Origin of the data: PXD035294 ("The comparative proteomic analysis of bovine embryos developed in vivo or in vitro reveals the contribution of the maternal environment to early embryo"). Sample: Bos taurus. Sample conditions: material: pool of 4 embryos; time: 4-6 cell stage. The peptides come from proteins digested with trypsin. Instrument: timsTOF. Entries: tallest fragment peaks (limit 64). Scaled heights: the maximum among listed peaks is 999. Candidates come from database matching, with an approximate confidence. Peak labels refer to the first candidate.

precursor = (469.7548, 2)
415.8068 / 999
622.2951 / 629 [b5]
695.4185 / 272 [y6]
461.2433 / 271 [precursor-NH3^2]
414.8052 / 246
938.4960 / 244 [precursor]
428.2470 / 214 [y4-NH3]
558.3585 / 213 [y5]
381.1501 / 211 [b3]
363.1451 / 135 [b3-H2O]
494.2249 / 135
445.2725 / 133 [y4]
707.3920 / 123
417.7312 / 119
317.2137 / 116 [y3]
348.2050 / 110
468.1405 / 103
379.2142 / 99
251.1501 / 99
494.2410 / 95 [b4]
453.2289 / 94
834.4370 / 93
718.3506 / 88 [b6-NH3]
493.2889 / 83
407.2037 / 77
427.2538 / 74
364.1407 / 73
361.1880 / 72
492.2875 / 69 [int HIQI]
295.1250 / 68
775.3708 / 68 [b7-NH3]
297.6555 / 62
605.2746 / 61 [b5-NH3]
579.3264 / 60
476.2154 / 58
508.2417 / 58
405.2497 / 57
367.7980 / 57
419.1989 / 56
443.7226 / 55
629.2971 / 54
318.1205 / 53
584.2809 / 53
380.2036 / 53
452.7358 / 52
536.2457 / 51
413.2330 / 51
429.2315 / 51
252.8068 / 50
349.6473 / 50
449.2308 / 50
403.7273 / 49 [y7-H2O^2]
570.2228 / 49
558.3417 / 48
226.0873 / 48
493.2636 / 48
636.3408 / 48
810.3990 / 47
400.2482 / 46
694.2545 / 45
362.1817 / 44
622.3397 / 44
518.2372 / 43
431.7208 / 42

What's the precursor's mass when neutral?
It comes to 937.495 Da, via (m/z − 1.00728) × 2.

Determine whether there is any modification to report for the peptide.
No, none to report.

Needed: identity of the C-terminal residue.
Lysine (K).

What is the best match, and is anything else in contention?
NEHIQIGK
Conf.: 0.99